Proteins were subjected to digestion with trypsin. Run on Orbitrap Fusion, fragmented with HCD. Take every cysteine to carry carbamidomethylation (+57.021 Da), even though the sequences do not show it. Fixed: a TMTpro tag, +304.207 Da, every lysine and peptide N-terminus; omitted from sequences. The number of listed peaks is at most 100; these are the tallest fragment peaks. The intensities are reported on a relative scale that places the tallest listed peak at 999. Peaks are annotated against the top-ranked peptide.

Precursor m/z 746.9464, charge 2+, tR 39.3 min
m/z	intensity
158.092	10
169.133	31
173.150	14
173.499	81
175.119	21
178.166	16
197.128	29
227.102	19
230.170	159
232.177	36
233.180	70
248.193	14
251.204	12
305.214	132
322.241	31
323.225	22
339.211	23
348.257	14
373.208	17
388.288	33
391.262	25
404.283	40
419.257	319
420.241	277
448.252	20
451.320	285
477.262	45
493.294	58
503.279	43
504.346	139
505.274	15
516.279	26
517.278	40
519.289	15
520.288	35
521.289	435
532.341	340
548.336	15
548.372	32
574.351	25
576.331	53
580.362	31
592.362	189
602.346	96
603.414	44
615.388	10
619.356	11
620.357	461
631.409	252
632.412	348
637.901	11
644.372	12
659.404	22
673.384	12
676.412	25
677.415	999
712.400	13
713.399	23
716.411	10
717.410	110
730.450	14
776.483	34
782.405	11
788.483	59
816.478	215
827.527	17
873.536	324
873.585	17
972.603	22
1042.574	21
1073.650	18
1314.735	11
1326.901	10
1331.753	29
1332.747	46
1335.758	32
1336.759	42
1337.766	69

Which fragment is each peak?
451.320 y1
580.362 y2
677.415 y3
776.483 y4
873.536 y5
972.603 y6
1073.650 y7
420.241 b1
521.289 b2
620.357 b3
717.410 b4
816.478 b5
1042.574 b7
659.404 y3-H2O
503.279 b2-H2O
602.346 b3-H2O
493.294 a2
592.362 a3
788.483 a5
169.133 internal VP-CO
197.128 internal VP
227.102 internal PE
305.214 intact tag

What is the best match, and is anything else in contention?
DTVPVPEK
Certainty: 99%

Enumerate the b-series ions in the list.
b1, b2, b3, b4, b5 and b7.

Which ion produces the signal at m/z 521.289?
m/z 521.289 is assigned as b2, that is, the first 2 residues (DT), charge 1+.

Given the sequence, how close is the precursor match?
Calculated m/z 746.9470 implies an error of -0.8 ppm.